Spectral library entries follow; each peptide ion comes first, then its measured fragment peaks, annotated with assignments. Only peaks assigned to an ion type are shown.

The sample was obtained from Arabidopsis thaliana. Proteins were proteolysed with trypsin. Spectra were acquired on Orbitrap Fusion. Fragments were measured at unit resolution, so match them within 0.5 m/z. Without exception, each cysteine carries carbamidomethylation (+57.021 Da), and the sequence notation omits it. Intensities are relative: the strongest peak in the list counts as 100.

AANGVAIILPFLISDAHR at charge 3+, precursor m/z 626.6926
(120.22, 23) "imm F"
(143.12, 21) "b2"
(314.24, 20) "b4"
(396.30, 18) "b5-NH3"
(461.14, 11) "b10++"
(522.38, 15) "y14+++"
(528.49, 71) "y9++"
(585.23, 32) "y5"
(698.40, 37) "y6"
(733.66, 18) "y13++"
(811.49, 21) "y7"
(958.61, 9) "y8"
(1055.65, 100) "y9"
(1056.64, 46) "y9 M+1"
(1168.72, 11) "y10"
(1169.79, 8) "y10 M+1"
(1281.88, 11) "y11"
(1282.90, 5) "y11 M+1"
Confidence: very high, 99%

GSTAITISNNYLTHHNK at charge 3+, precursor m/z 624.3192
(129.20, 15) "y1-H2O"
(145.15, 9) "b2"
(147.21, 9) "y1"
(228.24, 26) "b3-H2O"
(261.34, 10) "y2"
(299.24, 22) "b4-H2O"
(317.30, 16) "b4"
(398.45, 11) "y3"
(430.39, 7) "b5"
(570.65, 40) "y9++"
(614.60, 41) "y10++"
(671.11, 30) "y11++"
(721.60, 100) "y12++"
(778.12, 55) "y13++"
(813.66, 36) "y14++"
(863.86, 8) "y15++"
(912.54, 5) "y7"
(1026.67, 6) "y8"
(1027.67, 3) "y8 M+1"
(1140.71, 3) "y9"
(1227.68, 12) "y10"
(1228.64, 6) "y10 M+1"
Confidence: very high, 99%

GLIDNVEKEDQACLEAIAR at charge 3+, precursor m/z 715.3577
(143.13, 42) "a2"
(171.19, 39) "b2"
(175.19, 38) "y1"
(246.14, 27) "y2"
(359.30, 16) "y3"
(430.35, 32) "y4"
(559.40, 60) "y5"
(629.53, 28) "y11-H2O++"
(672.55, 48) "y6"
(832.52, 50) "y7"
(931.19, 100) "y16++"
(987.78, 39) "y17++"
Confidence: very high, 99%